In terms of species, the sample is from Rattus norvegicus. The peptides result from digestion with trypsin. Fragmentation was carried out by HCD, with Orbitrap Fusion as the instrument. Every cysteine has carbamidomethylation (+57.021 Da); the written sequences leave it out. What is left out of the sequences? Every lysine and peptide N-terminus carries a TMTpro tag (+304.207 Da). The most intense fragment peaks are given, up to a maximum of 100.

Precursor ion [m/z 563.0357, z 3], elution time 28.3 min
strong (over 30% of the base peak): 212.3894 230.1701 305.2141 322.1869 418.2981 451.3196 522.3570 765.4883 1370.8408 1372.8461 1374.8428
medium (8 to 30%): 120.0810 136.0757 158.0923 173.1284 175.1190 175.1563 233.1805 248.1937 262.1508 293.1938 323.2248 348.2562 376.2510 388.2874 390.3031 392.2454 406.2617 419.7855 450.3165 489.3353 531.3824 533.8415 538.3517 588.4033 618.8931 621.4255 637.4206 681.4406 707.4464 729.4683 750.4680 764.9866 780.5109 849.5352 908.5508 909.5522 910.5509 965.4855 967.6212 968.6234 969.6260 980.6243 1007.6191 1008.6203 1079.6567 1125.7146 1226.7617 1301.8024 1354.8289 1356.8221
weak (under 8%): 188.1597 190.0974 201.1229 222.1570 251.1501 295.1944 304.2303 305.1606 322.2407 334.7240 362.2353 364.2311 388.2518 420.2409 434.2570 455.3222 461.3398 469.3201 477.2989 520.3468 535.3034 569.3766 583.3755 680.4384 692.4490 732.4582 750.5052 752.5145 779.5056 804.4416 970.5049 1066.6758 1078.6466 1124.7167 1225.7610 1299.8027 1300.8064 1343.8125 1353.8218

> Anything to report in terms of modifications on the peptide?
No reportable modification.

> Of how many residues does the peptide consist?
Residues: 7.

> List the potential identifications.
{"TKVEVAK": "99%"}

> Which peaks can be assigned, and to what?
305.2141 [intact tag] | 406.2617 [b1] | 419.7855 [b2(2+)] | 451.3196 [y1] | 469.3201 [b3(2+)] | 522.3570 [y2] | 533.8415 [b4(2+)] | 583.3755 [b5(2+)] | 618.8931 [b6(2+)] | 621.4255 [y3] | 732.4582 [y4-H2O] | 750.4680 [y4] | 849.5352 [y5] | 1066.6758 [b4]